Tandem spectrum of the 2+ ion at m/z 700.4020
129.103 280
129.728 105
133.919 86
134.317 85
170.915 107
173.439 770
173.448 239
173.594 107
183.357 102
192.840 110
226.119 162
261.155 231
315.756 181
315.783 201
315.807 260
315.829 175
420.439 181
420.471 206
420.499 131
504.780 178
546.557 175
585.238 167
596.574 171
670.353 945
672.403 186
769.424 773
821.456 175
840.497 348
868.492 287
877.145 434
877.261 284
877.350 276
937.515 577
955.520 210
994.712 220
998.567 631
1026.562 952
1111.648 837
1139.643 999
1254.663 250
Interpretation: RVIEGDVVSALNK - 98%
Modifications: none; Molecular formula: C60H106N18O20; Backbone bonds with an ion: 6 of 12; Organism: Homo sapiens
Fragment ions: {"b11": 1139.64, "b10": 1026.56, "b6": 670.35, "a11": 1111.65, "b7": 769.42, "a10": 998.57, "b9-H2O": 937.52, "a8": 840.50, "b8": 868.49, "y1-H2O": 129.10, "y2": 261.16, "b9": 955.52, "b10-H2O 2+": 504.78}

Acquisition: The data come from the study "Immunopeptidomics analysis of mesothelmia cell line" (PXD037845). Organism of origin: Homo sapiens. No protease was used to prepare these peptides. The measurements were made on Orbitrap Fusion.